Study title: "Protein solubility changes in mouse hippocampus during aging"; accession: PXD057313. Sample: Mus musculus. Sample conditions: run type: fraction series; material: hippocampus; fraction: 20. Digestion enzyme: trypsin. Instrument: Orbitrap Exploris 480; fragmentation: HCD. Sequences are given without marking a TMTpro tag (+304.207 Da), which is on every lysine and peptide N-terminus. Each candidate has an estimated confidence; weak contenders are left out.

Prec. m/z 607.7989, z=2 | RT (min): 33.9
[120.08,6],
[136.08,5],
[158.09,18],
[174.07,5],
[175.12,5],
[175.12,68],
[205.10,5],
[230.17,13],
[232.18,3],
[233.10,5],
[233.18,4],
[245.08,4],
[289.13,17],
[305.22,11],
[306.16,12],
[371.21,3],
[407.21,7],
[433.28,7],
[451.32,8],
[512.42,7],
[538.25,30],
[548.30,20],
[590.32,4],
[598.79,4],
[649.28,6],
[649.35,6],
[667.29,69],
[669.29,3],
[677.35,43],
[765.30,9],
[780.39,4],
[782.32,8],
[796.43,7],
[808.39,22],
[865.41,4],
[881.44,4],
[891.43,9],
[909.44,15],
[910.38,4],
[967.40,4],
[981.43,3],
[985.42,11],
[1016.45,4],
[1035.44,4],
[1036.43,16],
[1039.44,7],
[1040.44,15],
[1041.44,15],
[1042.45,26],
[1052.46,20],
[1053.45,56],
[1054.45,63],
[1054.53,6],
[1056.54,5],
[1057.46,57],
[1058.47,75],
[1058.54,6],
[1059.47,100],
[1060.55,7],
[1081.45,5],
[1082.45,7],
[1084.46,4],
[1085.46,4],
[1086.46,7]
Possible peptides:
1) QDEMTMR, 0.99
Error: +6.3 ppm; Explained intensity: 38%; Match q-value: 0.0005; Precursor neutral mass: 1213.583 Da
Ions assigned: 667.29 -> y5, 175.12 -> y1, 677.35 -> b3, 538.25 -> y4, 808.39 -> b4, 548.30 -> b2, 158.09 -> y1-17, 289.13 -> y2-17, 909.44 -> b5, 306.16 -> y2, 305.22 -> whole tag, 891.43 -> b5-18, 765.30 -> y6-17, 782.32 -> y6, 433.28 -> b1, 407.21 -> y3, 649.35 -> a3, 649.28 -> y5-18, 881.44 -> a5, 780.39 -> a4, 598.79 -> precursor-18^2+